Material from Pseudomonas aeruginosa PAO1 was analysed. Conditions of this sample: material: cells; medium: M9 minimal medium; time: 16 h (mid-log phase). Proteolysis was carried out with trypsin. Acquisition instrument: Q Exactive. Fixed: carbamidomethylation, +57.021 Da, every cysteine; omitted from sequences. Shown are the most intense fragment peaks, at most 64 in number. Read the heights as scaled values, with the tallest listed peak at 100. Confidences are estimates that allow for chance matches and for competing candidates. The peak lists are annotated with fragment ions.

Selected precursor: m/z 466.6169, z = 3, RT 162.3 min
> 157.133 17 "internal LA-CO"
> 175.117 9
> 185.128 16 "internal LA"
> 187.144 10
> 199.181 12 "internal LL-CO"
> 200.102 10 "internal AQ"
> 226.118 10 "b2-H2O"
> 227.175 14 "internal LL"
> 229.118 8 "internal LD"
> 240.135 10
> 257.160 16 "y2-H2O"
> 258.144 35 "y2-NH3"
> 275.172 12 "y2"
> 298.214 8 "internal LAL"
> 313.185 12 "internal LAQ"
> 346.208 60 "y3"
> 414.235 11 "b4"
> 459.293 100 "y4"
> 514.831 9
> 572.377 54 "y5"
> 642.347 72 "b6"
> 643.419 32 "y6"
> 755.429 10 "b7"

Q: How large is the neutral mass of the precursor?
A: 1396.829 Da. Working: subtract the proton mass 1.00728 from the m/z, then multiply by 3.

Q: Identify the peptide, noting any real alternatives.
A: DKGLLDLALLAQK 0.99

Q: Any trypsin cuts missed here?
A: The number of missed sites is 1: after K2.

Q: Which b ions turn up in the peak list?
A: b4, b6 and b7.